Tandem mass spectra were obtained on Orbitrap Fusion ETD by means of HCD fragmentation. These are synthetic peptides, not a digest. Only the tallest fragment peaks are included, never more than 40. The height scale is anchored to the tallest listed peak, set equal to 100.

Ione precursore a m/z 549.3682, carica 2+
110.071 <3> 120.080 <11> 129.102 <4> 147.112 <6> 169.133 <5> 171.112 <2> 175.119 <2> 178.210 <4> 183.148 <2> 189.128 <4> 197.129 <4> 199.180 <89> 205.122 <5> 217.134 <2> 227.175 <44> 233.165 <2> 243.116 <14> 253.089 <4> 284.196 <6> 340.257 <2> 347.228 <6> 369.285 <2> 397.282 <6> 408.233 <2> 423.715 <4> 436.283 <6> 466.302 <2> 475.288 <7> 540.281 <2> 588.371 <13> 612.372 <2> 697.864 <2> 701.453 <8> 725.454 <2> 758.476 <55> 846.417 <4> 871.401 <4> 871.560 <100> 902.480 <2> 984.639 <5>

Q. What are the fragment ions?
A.
y1-H2O	129.102
y1	147.112
int(LG)	171.112
a2	199.180
b2	227.175
int(ILG)	284.196
b3	340.257
y3	347.228
a4	369.285
b4	397.282
y8^2+	436.283
y4	475.288
y5	588.371
y6	701.453
y7	758.476
y8	871.560
y9	984.639

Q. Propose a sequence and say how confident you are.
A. LILGLIQSIK
Chance of being right: 99%
Competing matches: n/a